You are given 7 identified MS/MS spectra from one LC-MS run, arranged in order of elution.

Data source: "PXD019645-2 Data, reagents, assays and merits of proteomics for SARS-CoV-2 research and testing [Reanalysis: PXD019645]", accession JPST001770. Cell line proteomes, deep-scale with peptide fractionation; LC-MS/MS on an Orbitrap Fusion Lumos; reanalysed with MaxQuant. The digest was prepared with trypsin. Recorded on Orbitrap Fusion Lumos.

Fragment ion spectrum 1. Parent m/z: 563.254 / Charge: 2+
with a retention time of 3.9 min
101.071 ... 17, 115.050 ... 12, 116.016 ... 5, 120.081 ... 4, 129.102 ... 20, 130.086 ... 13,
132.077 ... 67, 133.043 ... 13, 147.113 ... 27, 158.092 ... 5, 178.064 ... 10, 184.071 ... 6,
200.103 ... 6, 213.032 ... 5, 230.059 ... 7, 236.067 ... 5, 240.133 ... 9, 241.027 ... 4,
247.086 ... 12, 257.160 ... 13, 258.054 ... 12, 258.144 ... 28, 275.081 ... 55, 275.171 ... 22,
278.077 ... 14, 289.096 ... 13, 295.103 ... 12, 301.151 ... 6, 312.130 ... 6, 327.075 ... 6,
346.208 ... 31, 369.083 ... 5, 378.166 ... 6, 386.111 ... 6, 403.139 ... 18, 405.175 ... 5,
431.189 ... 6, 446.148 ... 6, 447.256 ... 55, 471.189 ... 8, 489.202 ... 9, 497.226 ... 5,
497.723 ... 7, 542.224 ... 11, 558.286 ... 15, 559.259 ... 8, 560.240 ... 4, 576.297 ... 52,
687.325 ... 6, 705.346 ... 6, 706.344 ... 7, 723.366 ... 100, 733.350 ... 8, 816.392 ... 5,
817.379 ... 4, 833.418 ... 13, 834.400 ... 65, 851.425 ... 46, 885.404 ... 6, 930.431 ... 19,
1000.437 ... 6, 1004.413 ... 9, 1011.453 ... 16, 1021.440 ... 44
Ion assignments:
  147.113 y1 +K
  275.171 y2 +Q
  346.208 y3 +A
  447.256 y4 +T
  576.297 y5 +E
  723.366 y6 +F
  851.425 y7 +Q
  1011.453 y8 +C(cam)
  275.081 b2 +NC(cam)
  403.139 b3 +Q
  129.102 y1-H2O
  130.086 y1-NH3
  257.160 y2-H2O
  258.144 y2-NH3
  558.286 y5-H2O
  706.344 y6-NH3
  833.418 y7-H2O
  834.400 y7-NH3
  497.226 y8-H2O++
  497.723 y8-NH3++
  258.054 b2-NH3
  386.111 b3-NH3
  247.086 a2
  200.103 internal AQ
  289.096 internal C(cam)Q
  301.151 internal TAQ
  378.166 internal FET
  405.175 internal QFE
  101.071 Imm-Q
  120.081 Imm-F
  133.043 Imm-C(cam)
ID: NC(cam)QFETAQK
How sure: firm, 99%
Other contenders: none

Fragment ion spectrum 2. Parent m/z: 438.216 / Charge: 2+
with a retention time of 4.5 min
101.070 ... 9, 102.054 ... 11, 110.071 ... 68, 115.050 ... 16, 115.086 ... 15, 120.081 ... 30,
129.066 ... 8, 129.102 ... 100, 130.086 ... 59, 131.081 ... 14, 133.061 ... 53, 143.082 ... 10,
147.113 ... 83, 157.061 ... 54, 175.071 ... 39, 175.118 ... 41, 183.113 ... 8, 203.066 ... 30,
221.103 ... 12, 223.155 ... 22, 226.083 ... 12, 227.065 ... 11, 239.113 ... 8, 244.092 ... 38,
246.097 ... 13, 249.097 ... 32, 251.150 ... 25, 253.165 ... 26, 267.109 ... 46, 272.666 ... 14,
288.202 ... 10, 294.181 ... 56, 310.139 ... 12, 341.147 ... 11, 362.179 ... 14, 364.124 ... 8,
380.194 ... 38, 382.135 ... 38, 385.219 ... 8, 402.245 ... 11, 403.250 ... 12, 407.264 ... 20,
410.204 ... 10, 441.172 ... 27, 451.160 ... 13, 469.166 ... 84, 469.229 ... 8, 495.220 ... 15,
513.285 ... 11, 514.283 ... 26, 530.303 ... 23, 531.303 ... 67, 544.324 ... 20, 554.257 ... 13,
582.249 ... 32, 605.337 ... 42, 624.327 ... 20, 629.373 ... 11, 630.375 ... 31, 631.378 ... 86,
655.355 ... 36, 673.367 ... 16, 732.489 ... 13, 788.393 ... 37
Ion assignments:
  147.113 y1 +K
  294.181 y2 +F
  407.264 y3 +I
  544.324 y4 +H
  272.666 y4++
  673.367 y5 +E
  788.393 y6 +D
  203.066 b2 +SD
  469.166 b4 +EH
  582.249 b5 +I
  129.102 y1-H2O
  130.086 y1-NH3
  655.355 y5-H2O
  451.160 b4-H2O
  226.083 b4-H2O++
  175.071 a2
  441.172 a4
  554.257 a5
  362.179 internal EHI-H2O
  364.124 internal DEH-H2O
  380.194 internal EHI
  382.135 internal DEH
  495.220 internal DEHI
  102.054 Imm-E
  110.071 Imm-H
  120.081 Imm-F
ID: SDEHIFK
How sure: firm, 99%
Other contenders: none

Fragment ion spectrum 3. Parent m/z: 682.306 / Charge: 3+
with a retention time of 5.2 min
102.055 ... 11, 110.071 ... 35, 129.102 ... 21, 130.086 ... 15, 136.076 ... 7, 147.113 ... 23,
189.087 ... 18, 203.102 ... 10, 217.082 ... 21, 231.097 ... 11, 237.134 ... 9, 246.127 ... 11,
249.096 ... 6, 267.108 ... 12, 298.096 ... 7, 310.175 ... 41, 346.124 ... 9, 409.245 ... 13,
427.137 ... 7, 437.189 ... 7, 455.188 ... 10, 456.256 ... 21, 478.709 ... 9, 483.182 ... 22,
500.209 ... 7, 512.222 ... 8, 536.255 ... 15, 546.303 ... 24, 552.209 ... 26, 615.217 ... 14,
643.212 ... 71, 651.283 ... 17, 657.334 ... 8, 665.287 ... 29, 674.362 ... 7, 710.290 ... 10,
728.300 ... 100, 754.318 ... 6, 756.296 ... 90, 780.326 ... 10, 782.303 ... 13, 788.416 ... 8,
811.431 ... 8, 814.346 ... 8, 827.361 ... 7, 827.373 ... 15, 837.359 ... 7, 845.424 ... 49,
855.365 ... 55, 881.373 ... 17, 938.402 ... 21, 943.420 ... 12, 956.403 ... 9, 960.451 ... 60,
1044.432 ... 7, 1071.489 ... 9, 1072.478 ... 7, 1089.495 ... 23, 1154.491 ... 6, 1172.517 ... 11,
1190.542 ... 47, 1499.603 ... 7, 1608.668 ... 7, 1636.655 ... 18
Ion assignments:
  147.113 y1 +K
  310.175 y2 +Y
  409.245 y3 +V
  546.303 y4 +H
  674.362 y5 +Q
  845.424 y7 +GN
  960.451 y8 +D
  1089.495 y9 +E
  1190.542 y10 +T
  217.082 b2 +SE
  346.124 b3 +E
  483.182 b4 +H
  643.212 b5 +C(cam)
  756.296 b6 +I
  855.365 b7 +V
  956.403 b8 +T
  478.709 b8++
  1499.603 b13
  1636.655 b14 +H
  129.102 y1-H2O
  130.086 y1-NH3
  657.334 y5-NH3
  943.420 y8-NH3
  1071.489 y9-H2O
  837.359 b7-H2O
  938.402 b8-H2O
  189.087 a2
  455.188 a4
  615.217 a5
  728.300 a6
  827.373 a7
  1608.668 a14
  203.102 internal TE-CO
  231.097 internal TE
  237.134 internal HV
  249.096 internal EH-H2O
  267.108 internal EH
  298.096 internal HC(cam)
  427.137 internal EHC(cam)
  437.189 internal GNQH
  102.055 Imm-E
  110.071 Imm-H
  136.076 Imm-Y
ID: SEEHC(cam)IVTEDGNQHVYK
How sure: firm, 99%
Other contenders: none

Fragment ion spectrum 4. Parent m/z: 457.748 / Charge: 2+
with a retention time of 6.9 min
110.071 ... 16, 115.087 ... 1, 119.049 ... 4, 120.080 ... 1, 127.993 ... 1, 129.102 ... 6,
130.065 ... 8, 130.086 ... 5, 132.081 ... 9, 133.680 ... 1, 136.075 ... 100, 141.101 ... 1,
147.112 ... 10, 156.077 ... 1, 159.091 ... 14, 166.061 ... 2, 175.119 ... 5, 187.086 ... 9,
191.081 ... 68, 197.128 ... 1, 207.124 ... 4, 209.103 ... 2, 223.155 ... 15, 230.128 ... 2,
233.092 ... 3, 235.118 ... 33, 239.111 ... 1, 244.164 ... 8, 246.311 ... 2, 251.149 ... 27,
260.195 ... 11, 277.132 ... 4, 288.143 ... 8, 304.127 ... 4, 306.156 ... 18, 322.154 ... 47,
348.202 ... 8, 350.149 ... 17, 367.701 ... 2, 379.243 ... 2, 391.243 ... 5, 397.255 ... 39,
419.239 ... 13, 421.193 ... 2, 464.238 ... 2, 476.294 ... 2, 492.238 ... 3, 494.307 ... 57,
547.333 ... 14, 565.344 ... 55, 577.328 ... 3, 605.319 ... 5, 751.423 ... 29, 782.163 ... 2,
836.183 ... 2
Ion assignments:
  147.112 y1 +K
  260.195 y2 +I
  397.255 y3 +H
  494.307 y4 +P
  565.344 y5 +A
  751.423 y6 +W
  350.149 b2 +YW
  129.102 y1-H2O
  130.086 y1-NH3
  379.243 y3-H2O
  476.294 y4-H2O
  367.701 y6-NH3++
  322.154 a2
  207.124 internal PH-CO
  223.155 internal HI-CO
  235.118 internal PH
  251.149 internal HI
  306.156 internal APH
  348.202 internal PHI
  419.239 internal APHI
  492.238 internal WAPH
  110.071 Imm-H
  136.075 Imm-Y
  159.091 Imm-W
ID: YWAPHIK
How sure: firm, 99%
Other contenders: none

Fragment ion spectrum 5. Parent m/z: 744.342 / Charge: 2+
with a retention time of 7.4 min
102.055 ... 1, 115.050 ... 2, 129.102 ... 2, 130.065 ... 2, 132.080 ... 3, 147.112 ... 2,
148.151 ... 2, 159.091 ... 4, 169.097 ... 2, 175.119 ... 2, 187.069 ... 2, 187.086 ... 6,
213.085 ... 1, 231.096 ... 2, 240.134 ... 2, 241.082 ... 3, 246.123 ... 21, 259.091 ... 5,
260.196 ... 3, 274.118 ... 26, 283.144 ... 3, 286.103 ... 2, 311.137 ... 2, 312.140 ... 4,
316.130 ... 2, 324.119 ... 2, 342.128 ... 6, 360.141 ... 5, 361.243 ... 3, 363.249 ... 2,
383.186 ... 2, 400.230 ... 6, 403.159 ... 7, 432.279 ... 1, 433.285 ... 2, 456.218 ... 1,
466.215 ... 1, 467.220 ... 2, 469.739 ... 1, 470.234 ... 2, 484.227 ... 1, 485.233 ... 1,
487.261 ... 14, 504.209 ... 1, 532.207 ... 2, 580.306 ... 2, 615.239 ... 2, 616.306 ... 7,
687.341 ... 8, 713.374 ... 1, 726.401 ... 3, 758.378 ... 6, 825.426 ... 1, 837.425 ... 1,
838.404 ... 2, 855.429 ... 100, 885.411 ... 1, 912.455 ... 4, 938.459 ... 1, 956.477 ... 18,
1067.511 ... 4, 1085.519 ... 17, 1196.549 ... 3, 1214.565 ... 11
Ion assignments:
  175.119 y1 +R
  400.230 y4 +PAG
  487.261 y5 +S
  616.306 y6 +E
  687.341 y7 +A
  758.378 y8 +A
  855.429 y9 +P
  956.477 y10 +T
  1085.519 y11 +E
  1214.565 y12 +E
  274.118 b2 +SW
  403.159 b3 +E
  532.207 b4 +E
  470.234 y5-NH3
  837.425 y9-H2O
  838.404 y9-NH3
  938.459 y10-H2O
  469.739 y10-H2O++
  1067.511 y11-H2O
  1196.549 y12-H2O
  615.239 b5-H2O
  246.123 a2
  504.209 a4
  169.097 internal PA
  213.085 internal ET-H2O
  231.096 internal ET
  240.134 internal PAA
  241.082 internal EE-H2O
  259.091 internal EE
  316.130 internal WE
  342.128 internal EET-H2O
  360.141 internal EET
  102.055 Imm-E
  159.091 Imm-W
ID: SWEETPAAESPAGR
How sure: firm, 99%
Other contenders: none

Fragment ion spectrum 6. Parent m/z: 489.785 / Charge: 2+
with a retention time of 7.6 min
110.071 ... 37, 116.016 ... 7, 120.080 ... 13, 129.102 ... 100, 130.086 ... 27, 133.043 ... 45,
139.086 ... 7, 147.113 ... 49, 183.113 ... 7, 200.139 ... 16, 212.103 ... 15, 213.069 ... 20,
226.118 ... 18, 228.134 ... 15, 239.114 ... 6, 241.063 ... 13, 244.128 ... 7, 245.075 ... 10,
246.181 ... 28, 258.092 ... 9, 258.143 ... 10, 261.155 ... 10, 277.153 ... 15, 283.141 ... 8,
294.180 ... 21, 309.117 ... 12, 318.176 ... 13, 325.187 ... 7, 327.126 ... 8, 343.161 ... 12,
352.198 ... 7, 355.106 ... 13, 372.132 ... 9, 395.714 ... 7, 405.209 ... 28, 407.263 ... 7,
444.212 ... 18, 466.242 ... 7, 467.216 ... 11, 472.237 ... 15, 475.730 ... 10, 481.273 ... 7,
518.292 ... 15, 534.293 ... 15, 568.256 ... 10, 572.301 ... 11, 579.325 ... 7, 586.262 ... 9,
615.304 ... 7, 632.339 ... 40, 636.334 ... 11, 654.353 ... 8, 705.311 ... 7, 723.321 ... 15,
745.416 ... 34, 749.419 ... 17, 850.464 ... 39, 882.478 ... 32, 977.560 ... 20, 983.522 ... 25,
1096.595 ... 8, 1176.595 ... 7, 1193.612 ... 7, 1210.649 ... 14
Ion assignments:
  147.113 y1 +K
  294.180 y2 +F
  407.263 y3 +I
  636.334 y5 +ND
  749.419 y6 +I
  850.464 y7 +T
  572.301 b5
  129.102 y1-H2O
  130.086 y1-NH3
  277.153 y2-NH3
  481.273 precursor-NH3++
  343.161 internal IND
  120.080 Imm-F
ID: KTINDIFK
How sure: firm, 99%
Other contenders: none

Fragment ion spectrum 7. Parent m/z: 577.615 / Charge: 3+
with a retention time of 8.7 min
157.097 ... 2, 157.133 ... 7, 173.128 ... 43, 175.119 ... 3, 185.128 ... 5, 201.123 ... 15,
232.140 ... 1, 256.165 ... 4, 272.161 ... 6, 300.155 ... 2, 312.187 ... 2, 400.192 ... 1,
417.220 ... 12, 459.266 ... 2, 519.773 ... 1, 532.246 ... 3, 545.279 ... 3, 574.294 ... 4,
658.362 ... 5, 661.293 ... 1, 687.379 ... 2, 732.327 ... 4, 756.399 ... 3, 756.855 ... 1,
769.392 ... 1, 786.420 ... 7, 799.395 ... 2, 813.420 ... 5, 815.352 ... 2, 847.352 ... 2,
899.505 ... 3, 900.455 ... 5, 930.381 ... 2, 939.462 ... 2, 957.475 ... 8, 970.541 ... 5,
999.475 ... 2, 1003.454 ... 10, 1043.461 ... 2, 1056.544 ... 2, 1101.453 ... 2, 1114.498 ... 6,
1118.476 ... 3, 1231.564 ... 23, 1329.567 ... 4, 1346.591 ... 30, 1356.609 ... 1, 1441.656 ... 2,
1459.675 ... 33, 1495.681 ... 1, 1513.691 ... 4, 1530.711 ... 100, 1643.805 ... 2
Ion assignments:
  175.119 y1 +R
  417.220 y3 +QN
  532.246 y4 +D
  661.293 y5 +E
  732.327 y6 +A
  847.352 y7 +D
  1003.454 y8 +R
  1118.476 y9 +D
  1231.564 y10 +I
  1346.591 y11 +D
  1459.675 y12 +L
  1530.711 y13 +A
  1643.805 y14 +L
  201.123 b2 +SL
  272.161 b3 +A
  400.192 y3-NH3
  1101.453 y9-NH3
  1329.567 y11-NH3
  1441.656 y12-H2O
  1513.691 y13-NH3
  756.855 y13-H2O++
  173.128 a2
  300.155 internal ALD
ID: SLALDIDRDAEDQNR
How sure: firm, 99%
Other contenders: none
Probable second peptide in the scan: ALALQLQNQR (2+), giving b2 185.128, b3 256.165, y4 545.279, y5 658.362, y6 786.420, y7 899.505, y8 970.541